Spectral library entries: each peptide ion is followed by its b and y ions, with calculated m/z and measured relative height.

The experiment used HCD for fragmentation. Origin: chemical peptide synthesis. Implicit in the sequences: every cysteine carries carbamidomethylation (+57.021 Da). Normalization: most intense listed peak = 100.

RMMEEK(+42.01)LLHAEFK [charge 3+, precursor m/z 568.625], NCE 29
147.113 <22%> y1
288.149 <2%> b2
294.181 <51%> y2
316.164 <16%> y5 2+
372.706 <10%> y6 2+
419.189 <4%> b3
423.224 <5%> y3
424.194 <14%> b6 2+
429.248 <4%> y7 2+
480.736 <5%> b7 2+
494.261 <21%> y4
514.300 <7%> y8 2+
537.278 <1%> b8 2+
548.232 <9%> b4
578.822 <3%> y9 2+
605.807 <34%> b9 2+
631.320 <41%> y5
641.326 <27%> b10 2+
677.275 <14%> b5
705.847 <100%> b11 2+
744.404 <29%> y6
779.381 <21%> b12 2+
847.380 <30%> b6
857.488 <13%> y7
960.464 <23%> b7
1027.594 <2%> y8
1073.548 <21%> b8

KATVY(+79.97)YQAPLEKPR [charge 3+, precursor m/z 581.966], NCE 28
175.119 <1%> y1
200.139 <6%> b2
272.172 <7%> y2
301.187 <2%> b3
321.700 <2%> y5 2+
322.146 <1%> b5 2+
370.227 <87%> y6 2+
400.267 <15%> y3
403.678 <3%> b6 2+
405.745 <11%> y7 2+
467.707 <12%> b7 2+
503.226 <6%> b8 2+
529.309 <23%> y4
551.306 <2%> y9 2+
551.752 <1%> b9 2+
642.393 <18%> y5
643.285 <22%> b5
672.815 <4%> b11 2+
722.355 <3%> y11 2+
739.446 <100%> y6
772.879 <11%> y12 2+
806.348 <21%> b6
808.398 <11%> y13 2+
810.483 <19%> y7
934.407 <19%> b7
938.542 <3%> y8
1005.444 <25%> b8
1101.605 <2%> y9
1344.635 <2%> y10

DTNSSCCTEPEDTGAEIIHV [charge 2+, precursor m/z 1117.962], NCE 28
217.082 <4%> b2
255.145 <21%> y2
331.125 <4%> b3
368.229 <9%> y3
418.157 <9%> b4
481.313 <7%> y4
505.189 <5%> b5
610.356 <6%> y5
665.220 <5%> b6
681.393 <4%> y6
738.414 <11%> y7
825.250 <3%> b7
839.462 <14%> y8
865.872 <2%> y15 2+
926.298 <2%> b8
954.489 <11%> y9
1055.340 <8%> b9
1083.532 <3%> y10
1180.584 <100%> y11
1309.627 <11%> y12
1410.675 <8%> y13
1570.705 <2%> y14

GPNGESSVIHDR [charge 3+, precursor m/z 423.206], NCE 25
155.081 <32%> b2
175.119 <21%> y1
214.106 <20%> y3 2+
269.124 <6%> b3
270.648 <22%> y4 2+
290.146 <23%> y2
320.182 <7%> y5 2+
326.146 <3%> b4
363.698 <13%> y6 2+
407.214 <48%> y7 2+
427.205 <100%> y3
455.188 <2%> b5
471.736 <14%> y8 2+
500.246 <78%> y9 2+
540.289 <91%> y4
557.268 <77%> y10 2+
629.253 <4%> b7
639.357 <25%> y5
726.389 <23%> y6
728.321 <4%> b8
813.421 <43%> y7
942.464 <6%> y8
999.485 <2%> y9

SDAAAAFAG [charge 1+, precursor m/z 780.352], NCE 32
147.076 <5%> y2
203.066 <10%> b2
274.103 <81%> b3
294.145 <11%> y3
345.140 <90%> b4
416.178 <100%> b5
487.215 <80%> b6
634.283 <16%> b7

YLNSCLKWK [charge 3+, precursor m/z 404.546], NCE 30
147.113 <53%> y1
277.155 <16%> b2
333.192 <79%> y2
367.705 <16%> y5 2+
411.221 <63%> y6 2+
461.287 <37%> y3
468.242 <100%> y7 2+
524.784 <47%> y8 2+
574.371 <37%> y4
734.402 <47%> y5
821.434 <79%> y6
935.477 <26%> y7

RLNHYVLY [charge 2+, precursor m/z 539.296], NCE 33
182.081 <9%> y1
261.151 <31%> b4 2+
295.165 <13%> y2
342.682 <93%> b5 2+
384.235 <6%> b3
392.217 <39%> b6 2+
448.759 <4%> b7 2+
521.294 <100%> b4
684.358 <28%> b5
783.426 <24%> b6
896.510 <3%> b7

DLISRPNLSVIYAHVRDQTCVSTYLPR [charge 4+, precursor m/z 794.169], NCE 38
175.119 <96%> y1
229.118 <84%> b2
272.172 <77%> y2
325.187 <20%> y5 2+
342.202 <21%> b3
385.256 <30%> y3
429.234 <7%> b4
455.261 <11%> b8 2+
548.319 <36%> y4
585.336 <38%> b5
649.367 <36%> y5
682.388 <9%> b6
736.399 <100%> y6
748.370 <30%> y12 2+
796.431 <52%> b7
797.904 <25%> y13 2+
835.467 <30%> y7
866.433 <66%> y14 2+
901.952 <75%> y15 2+
909.515 <27%> b8
944.824 <12%> y24 3+
982.519 <27%> y25 3+
983.484 <98%> y16 2+
995.498 <21%> y8
996.547 <73%> b9
1040.026 <46%> y17 2+
1089.560 <12%> y18 2+
1090.085 <9%> b19 2+
1095.616 <86%> b10
1133.076 <11%> y19 2+
1208.700 <21%> b11
1224.604 <29%> y10
1339.631 <23%> y11

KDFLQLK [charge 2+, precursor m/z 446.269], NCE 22
147.113 <17%> y1
244.129 <6%> b2
260.197 <8%> y2
388.255 <5%> y3
391.198 <2%> b3
501.340 <7%> y4
504.282 <3%> b4
632.340 <6%> b5
648.408 <32%> y5
745.424 <15%> b6
763.435 <100%> y6

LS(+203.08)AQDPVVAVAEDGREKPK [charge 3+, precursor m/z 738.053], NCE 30
147.113 <1%> y1
244.166 <21%> y2
649.857 <3%> y12 2+
699.391 <2%> y13 2+
714.426 <14%> y6
747.917 <100%> y14 2+
805.431 <33%> y15 2+
829.453 <7%> y7
869.460 <12%> y16 2+
904.979 <18%> y17 2+
958.495 <3%> y8
1029.532 <20%> y9
1128.601 <13%> y10
1199.638 <23%> y11
1298.706 <9%> y12
1494.828 <18%> y14
1609.854 <5%> y15

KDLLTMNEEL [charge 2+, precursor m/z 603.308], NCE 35
132.102 <100%> y1
244.129 <68%> b2
261.145 <6%> y2
286.176 <3%> b5 2+
357.213 <40%> b3
470.297 <34%> b4
473.239 <6%> b8 2+
571.345 <25%> b5
702.385 <25%> b6
816.428 <23%> b7
945.471 <35%> b8
1074.514 <11%> b9

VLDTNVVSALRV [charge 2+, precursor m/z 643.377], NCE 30
118.086 <2%> y1
213.160 <31%> b2
274.187 <8%> y2
328.187 <18%> b3
387.271 <6%> y3
429.234 <6%> b4
458.309 <9%> y4
543.277 <12%> b5
545.341 <52%> y5
584.838 <6%> b11 2+
642.346 <12%> b6
644.409 <100%> y6
741.414 <2%> b7
743.477 <28%> y7
857.520 <35%> y8
958.568 <25%> y9
1073.595 <78%> y10
1186.679 <8%> y11

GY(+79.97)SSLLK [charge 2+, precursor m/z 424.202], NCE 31
147.113 <77%> y1
260.197 <59%> y2
301.058 <67%> b2
373.281 <13%> y3
388.090 <23%> b3
460.313 <29%> y4
475.122 <13%> b4
547.345 <100%> y5
588.207 <6%> b5
790.375 <10%> y6